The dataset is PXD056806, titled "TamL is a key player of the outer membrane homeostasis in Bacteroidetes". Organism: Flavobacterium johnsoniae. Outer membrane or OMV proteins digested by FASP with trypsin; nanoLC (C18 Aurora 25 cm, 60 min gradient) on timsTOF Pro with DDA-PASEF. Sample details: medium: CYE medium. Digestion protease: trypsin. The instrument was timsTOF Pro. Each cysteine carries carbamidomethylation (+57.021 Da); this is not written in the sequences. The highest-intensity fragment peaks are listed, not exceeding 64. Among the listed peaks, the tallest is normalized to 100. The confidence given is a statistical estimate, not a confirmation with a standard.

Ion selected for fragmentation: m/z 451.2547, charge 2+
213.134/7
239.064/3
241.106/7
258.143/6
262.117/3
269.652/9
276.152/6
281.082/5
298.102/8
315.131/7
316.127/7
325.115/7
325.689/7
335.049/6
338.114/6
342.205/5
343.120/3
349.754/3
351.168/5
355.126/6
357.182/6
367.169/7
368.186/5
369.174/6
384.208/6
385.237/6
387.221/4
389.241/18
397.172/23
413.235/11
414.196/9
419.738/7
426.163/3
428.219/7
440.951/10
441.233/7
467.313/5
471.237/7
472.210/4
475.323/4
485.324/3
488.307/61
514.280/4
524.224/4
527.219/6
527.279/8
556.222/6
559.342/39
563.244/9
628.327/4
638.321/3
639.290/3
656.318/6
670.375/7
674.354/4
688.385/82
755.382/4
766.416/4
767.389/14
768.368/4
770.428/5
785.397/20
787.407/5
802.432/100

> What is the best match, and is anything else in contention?
VNEAVLEK (secure)

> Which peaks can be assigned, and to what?
y2 (276.152), y3 (389.241), y4 (488.307), y5 (559.342), y6 (688.385), y7 (802.432), b4 (414.196), b7 (755.382), y2-H2O (258.143), y6-H2O (670.375), y7-NH3 (785.397), b4-NH3 (397.172), NEA internal (315.131), EAVL internal (413.235)

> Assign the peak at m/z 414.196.
m/z 414.196 is due to b4, that is, the first 4 residues (VNEA), charge 1+.

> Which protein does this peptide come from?
GldJ (gldJ, Q8KRM8), residues 183 to 190; number of other genes with the same peptide: 1.